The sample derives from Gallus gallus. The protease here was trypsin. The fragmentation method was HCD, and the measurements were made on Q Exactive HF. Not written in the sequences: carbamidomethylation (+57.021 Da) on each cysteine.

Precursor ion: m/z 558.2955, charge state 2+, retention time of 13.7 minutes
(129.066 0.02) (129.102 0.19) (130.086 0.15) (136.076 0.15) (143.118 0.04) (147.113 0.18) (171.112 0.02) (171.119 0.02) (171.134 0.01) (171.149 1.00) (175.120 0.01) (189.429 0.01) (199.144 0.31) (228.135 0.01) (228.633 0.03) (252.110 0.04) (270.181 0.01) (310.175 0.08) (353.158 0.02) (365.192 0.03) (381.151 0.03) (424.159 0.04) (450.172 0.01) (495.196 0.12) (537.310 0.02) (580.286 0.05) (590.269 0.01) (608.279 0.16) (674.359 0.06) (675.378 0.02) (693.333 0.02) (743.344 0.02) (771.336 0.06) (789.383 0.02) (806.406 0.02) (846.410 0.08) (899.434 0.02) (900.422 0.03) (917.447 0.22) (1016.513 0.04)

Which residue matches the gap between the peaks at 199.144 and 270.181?
The residue mass of alanine (A) is 71.037, which matches the gap of 71.037.

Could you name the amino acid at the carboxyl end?
K, that is, lysine.

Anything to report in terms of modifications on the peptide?
No modification to report.

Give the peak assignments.
y1 147.113, y2 310.175, y5 674.359, y6 789.383, y7 846.410, y8 917.447, y9 1016.513, b2 199.144, b3 270.181, b7 693.333, b8 806.406, y1-H2O 129.102, y1-NH3 130.086, y8-H2O 899.434, y8-NH3 900.422, a2 171.149, int. AG 129.066, int. VA-CO 143.118, int. VA 171.112, int. NI 228.135, int. HN 252.110, int. HNI 365.192, int. AGDH 381.151, int. GDHN 424.159, imm Y 136.076

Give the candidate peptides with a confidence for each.
VVAGDHNIYK [high]

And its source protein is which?
pancreatic elastase (CELA1, A0A1D5PGJ4), residues 81 to 90.

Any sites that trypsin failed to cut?
None.

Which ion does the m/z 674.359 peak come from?
m/z 674.359 is y5: the last 5 residues (HNIYK), charge 1+.

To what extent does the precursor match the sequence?
theoretical_mz=558.2958; error=-0.6 ppm.